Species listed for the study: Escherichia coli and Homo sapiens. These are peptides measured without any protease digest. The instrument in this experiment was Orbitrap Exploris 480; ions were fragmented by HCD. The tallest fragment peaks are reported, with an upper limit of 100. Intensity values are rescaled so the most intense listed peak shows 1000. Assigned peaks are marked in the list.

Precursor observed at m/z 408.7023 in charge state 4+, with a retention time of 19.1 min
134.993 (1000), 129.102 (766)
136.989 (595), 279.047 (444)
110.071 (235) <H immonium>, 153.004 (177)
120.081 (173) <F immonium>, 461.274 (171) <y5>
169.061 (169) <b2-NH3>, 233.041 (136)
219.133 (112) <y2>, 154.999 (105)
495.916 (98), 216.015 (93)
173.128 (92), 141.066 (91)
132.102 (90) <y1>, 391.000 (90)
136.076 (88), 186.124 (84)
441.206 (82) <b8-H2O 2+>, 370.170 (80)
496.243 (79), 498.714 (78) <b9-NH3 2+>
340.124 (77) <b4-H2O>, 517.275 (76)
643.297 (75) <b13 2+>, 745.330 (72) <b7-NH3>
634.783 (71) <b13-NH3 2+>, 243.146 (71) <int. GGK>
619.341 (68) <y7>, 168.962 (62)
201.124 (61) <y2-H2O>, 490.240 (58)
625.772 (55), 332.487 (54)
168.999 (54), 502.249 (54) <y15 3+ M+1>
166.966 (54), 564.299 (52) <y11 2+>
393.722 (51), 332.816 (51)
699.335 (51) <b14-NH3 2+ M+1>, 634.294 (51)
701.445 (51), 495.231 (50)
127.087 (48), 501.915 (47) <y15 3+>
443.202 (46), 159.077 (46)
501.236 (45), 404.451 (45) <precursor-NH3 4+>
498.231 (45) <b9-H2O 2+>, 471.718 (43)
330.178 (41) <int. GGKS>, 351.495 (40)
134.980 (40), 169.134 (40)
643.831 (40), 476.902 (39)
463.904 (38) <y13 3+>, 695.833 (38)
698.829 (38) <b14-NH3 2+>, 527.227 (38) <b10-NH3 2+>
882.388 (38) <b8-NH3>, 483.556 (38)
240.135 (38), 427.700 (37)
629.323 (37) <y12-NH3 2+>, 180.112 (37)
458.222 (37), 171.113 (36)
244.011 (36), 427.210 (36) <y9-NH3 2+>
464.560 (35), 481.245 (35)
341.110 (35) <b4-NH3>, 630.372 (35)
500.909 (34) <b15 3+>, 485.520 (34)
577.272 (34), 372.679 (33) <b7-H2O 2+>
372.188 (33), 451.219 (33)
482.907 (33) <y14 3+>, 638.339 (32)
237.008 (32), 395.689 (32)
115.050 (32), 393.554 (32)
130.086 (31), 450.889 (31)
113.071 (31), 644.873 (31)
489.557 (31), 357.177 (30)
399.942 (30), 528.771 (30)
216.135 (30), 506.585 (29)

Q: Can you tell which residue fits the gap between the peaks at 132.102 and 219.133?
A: For a gap of 87.031, the match is serine (S), with residue mass 87.032.

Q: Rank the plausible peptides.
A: QGGDFTRHNGTGGKSI
Confidence: confident

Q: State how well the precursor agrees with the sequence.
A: The deviation from the calculated m/z of 408.7026 is -0.7 ppm.

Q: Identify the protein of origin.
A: Peptidyl-prolyl cis-trans isomerase A (PPIA, P62937, Homo sapiens), residues 63 to 78.